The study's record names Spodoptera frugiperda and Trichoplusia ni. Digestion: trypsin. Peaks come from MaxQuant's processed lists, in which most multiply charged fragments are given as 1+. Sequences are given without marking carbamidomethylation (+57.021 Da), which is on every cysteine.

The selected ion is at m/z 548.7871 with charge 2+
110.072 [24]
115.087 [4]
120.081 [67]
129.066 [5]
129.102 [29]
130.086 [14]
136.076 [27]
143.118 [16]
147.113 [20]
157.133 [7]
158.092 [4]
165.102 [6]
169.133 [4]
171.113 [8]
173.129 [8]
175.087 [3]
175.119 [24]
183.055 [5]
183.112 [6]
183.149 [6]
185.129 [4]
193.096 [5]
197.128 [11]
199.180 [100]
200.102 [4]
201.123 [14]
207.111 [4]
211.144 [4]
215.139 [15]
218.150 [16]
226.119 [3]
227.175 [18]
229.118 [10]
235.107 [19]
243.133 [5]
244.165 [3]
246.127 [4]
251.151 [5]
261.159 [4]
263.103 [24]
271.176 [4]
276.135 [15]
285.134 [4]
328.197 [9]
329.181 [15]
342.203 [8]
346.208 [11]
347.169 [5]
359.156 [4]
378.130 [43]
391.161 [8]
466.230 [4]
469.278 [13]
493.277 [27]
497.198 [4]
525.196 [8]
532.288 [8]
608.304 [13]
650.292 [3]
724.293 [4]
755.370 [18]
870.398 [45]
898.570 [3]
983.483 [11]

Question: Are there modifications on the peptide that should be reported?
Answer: None to report.

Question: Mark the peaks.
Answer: 147.113 y(1), 218.150 y(2), 346.208 y(3), 493.277 y(4), 608.304 y(5), 755.370 y(6), 870.398 y(7), 983.483 y(8), 227.175 b(2), 342.203 b(3), 129.102 y(1)-H2O, 130.086 y(1)-NH3, 201.123 y(2)-NH3, 328.197 y(3)-H2O, 329.181 y(3)-NH3, 199.180 a(2), 200.102 int. QA, 229.118 int. LD, 235.107 int. DF-CO, 263.103 int. DF, 276.135 int. FQ, 347.169 int. FQA, 378.130 int. DFD, 391.161 int. DFQ, 525.196 int. DFDF, 120.081 imm(F)

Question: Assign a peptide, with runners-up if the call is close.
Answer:
* LLDFDFQAK (99%)

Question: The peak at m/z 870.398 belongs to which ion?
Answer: The ion at m/z 870.398 is y(7), corresponding to the last 7 residues (DFDFQAK), charge 1+.

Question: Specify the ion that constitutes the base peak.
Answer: Identity of m/z 199.180: a(2) - the first 2 residues (LL), charge 1+, minus CO.